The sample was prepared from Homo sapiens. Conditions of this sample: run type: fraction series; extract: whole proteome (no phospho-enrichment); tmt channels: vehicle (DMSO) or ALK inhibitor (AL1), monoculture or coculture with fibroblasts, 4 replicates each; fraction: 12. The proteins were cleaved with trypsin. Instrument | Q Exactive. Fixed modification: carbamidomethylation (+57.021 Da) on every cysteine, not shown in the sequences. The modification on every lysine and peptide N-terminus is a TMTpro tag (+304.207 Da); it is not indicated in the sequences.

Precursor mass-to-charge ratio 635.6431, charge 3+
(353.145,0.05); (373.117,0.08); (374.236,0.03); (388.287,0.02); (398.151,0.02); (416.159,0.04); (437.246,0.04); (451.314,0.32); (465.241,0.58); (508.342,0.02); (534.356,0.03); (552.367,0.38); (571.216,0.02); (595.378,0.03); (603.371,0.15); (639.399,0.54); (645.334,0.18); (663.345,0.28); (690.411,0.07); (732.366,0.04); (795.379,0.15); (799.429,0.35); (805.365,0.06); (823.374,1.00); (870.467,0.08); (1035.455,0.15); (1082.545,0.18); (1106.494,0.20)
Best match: CPTCPDACSTK
Confidence: 0.99
Mods: only the fixed ones
Chemical formula: C65[13C]14H131N17[15N]4O26S3
Calculated monoisotopic mass: 1903.9087 Da
Mass error: -0.7 ppm
Matched intensity: 84%
Backbone bonds with an ion: 7 of 10
Protein match: Integrin beta-5 (ITGB5, P18084)
Residues: 628-638
Species: Homo sapiens
Precursor neutral mass: 1903.907 Da
Interpreted peaks:
int. CPD 373.12
a1 437.25
b1 465.24
y2-H2O 534.36
y2 552.37
int. PTCPD 571.22
y3 639.40
b3-H2O 645.33
b3 663.35
a4 795.38
y4 799.43
b4-H2O 805.37
b4 823.37
y5 870.47
b6 1035.46
y7 1082.55
b7 1106.49